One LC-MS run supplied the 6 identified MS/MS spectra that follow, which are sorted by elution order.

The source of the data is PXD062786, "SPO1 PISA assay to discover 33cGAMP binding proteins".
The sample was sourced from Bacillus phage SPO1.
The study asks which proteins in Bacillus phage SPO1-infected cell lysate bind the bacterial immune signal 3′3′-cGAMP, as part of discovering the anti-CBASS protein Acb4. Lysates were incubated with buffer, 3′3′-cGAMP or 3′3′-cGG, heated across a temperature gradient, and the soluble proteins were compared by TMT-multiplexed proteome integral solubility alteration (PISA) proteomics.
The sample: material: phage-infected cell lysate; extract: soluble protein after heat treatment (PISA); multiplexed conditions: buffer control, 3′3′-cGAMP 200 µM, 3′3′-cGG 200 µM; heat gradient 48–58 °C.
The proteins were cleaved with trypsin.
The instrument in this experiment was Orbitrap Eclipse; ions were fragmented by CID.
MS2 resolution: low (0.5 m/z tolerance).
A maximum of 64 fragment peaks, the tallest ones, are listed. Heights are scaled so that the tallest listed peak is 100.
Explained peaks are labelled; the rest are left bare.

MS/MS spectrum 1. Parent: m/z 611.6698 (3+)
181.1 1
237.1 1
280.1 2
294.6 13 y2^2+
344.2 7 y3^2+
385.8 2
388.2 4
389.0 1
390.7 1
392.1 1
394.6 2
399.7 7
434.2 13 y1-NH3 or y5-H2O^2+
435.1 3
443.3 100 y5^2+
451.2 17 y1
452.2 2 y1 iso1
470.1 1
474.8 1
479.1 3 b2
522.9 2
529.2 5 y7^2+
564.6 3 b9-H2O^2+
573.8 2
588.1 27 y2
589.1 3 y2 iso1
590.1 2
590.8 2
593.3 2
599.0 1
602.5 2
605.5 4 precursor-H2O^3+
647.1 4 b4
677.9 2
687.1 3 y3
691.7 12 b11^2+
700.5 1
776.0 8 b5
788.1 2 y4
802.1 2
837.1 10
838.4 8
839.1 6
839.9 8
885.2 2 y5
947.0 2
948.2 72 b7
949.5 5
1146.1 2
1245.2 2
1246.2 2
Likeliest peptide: (tmtpro)-SSPAEGDPTVHK(tmtpro) - very high, 99%

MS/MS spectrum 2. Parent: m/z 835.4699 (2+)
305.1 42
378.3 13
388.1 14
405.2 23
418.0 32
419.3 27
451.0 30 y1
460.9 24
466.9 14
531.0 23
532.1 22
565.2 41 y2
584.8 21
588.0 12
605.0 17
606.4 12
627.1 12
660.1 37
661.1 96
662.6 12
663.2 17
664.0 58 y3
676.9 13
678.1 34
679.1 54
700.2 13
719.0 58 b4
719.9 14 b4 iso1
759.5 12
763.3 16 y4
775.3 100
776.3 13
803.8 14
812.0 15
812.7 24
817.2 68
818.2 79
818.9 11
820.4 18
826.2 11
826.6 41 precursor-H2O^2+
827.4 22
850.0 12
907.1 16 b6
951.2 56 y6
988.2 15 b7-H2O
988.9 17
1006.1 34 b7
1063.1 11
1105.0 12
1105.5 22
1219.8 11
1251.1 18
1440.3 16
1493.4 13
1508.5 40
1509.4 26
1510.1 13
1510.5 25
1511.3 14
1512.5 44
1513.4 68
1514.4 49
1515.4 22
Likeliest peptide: (tmtpro)-NGNETSVVNK(tmtpro) - very high, 99%

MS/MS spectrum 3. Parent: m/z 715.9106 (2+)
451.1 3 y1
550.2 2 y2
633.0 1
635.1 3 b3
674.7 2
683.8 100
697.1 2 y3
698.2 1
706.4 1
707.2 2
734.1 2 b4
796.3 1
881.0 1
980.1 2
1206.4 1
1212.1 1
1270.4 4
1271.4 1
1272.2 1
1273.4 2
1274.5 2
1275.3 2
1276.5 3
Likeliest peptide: (tmtpro)-SNEVM(ox)VK(tmtpro) - high, 90%

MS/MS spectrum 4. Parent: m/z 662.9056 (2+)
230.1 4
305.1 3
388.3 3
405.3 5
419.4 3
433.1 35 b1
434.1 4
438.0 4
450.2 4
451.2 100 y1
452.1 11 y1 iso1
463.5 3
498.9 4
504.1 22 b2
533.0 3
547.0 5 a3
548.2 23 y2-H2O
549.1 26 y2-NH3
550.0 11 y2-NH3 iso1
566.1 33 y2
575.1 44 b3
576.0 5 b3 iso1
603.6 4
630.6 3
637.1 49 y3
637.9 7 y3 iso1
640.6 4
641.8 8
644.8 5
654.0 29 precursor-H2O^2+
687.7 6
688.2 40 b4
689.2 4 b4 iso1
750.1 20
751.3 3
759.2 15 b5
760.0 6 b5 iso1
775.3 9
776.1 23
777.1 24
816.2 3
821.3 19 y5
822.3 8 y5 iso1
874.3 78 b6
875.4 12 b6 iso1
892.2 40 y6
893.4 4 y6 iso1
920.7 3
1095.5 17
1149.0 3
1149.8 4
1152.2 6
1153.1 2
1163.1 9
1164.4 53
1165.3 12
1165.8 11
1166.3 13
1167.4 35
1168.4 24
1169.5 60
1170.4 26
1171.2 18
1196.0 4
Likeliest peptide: (tmtpro)-QAAIADK(tmtpro) - very high, 99%

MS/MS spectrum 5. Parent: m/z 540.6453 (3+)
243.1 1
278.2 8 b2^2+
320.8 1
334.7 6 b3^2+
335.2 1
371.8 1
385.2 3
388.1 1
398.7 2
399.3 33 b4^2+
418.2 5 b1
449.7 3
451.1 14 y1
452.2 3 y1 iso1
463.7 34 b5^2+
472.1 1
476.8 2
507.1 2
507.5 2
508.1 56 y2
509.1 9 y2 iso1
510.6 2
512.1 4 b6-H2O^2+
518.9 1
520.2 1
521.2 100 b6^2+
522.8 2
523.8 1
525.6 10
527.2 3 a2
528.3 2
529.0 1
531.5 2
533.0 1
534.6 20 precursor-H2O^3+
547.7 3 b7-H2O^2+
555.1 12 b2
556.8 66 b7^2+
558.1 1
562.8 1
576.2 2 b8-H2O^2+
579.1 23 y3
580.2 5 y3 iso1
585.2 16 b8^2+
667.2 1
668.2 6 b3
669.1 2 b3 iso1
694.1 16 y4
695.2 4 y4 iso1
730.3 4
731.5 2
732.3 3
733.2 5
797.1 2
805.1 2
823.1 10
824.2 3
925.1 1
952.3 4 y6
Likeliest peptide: (tmtpro)-LHLEEDAGK(tmtpro) - very high, 99%

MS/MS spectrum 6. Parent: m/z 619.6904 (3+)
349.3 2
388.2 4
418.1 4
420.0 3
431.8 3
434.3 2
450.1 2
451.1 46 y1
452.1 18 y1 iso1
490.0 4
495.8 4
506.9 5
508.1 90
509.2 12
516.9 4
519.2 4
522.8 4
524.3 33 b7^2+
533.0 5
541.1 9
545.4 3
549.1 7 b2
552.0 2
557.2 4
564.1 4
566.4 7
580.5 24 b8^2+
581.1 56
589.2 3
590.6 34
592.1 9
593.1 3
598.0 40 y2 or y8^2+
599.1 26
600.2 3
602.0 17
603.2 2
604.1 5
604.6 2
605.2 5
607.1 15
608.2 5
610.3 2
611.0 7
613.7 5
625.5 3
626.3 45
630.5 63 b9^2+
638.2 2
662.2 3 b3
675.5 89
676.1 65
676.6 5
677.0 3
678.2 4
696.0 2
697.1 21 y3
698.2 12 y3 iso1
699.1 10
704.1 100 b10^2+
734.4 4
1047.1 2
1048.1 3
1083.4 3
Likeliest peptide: (tmtpro)-EDLEAQGIVFK(tmtpro) - very high, 99%